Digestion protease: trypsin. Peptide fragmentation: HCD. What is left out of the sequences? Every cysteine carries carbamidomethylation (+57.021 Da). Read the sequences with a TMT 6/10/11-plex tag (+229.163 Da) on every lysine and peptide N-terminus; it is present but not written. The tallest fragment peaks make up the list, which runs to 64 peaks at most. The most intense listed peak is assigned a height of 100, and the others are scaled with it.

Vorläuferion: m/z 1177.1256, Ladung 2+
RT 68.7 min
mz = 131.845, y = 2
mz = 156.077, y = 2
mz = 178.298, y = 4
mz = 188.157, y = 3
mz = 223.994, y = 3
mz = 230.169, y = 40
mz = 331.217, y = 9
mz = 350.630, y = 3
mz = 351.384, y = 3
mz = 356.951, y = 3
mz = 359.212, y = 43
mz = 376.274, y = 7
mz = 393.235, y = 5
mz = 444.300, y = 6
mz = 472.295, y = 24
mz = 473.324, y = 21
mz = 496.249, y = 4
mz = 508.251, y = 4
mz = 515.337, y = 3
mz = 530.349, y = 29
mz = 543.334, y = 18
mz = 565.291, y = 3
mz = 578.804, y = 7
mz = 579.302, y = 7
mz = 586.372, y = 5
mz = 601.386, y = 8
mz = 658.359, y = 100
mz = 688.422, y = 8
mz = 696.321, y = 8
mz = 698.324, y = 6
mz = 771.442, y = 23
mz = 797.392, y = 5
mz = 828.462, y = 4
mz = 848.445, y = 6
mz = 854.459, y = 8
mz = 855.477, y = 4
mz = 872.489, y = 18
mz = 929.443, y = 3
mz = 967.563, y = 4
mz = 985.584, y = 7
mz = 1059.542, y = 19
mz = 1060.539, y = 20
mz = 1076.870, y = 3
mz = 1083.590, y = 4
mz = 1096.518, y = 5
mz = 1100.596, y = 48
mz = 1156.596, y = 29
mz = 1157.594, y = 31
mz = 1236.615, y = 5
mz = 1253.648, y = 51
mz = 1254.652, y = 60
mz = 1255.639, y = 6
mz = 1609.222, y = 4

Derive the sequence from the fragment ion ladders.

The 2+ precursor ion, m/z 1177.1256, has neutral mass 2352.237 Da.

The y-ion series, read from the C-terminus, with a start of 19.018 (water plus a proton):
y1 376.274: +357.256 = K(+229.16)
y2 473.324: +97.050 = P
y3 530.349: +57.025 = G
y4 601.386: +71.037 = A
y5 688.422: +87.036 = S
y6 848.445: +160.023 = C(+57.02)
y8 1059.542: +211.097 = a mass that would fit N + P
y9 1156.596: +97.054 = P
y10 1253.648: +97.052 = P
Subtract the last y ion from the whole peptide (MH+): 1099.60 = a gap, not read here

The b-ion series, read from the N-terminus, with a start of 1.007 (one proton):
b1 359.212: +358.205 = E with the terminal +229.16
b2 472.295: +113.083 = L/I
b3 543.334: +71.039 = A
b4 658.359: +115.025 = D
b5 771.442: +113.083 = L/I
b6 872.489: +101.047 = T
b7 985.584: +113.095 = L/I
b8 1100.596: +115.012 = D

The steps fix ELADLTLDPP[gap 211.097]CSAGPK, where a mass stands for residues that they leave open. Mass does not tell L from I, so L stands for either.

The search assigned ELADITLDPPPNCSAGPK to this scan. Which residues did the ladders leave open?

211.097: PN, 211.096 by calculation
The whole peptide comes to 2352.240 Da, against 2352.237 measured.

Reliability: almost certain, 99%
Interpreted peaks:
230.169: cleaved tag
331.217: a1
359.212: b1
376.274: y1
444.300: a2
472.295: b2
473.324: y2
515.337: a3
530.349: y3
543.334: b3
578.804: y9^2+
579.302: y9^2+ M+1
601.386: y4
658.359: b4
688.422: y5
771.442: b5
848.445: y6
872.489: b6
967.563: b7-18
985.584: b7
1059.542: y8
1060.539: y8 M+1
1100.596: b8
1156.596: y9
1157.594: y9 M+1
1236.615: y10-17
1253.648: y10
1254.652: y10 M+1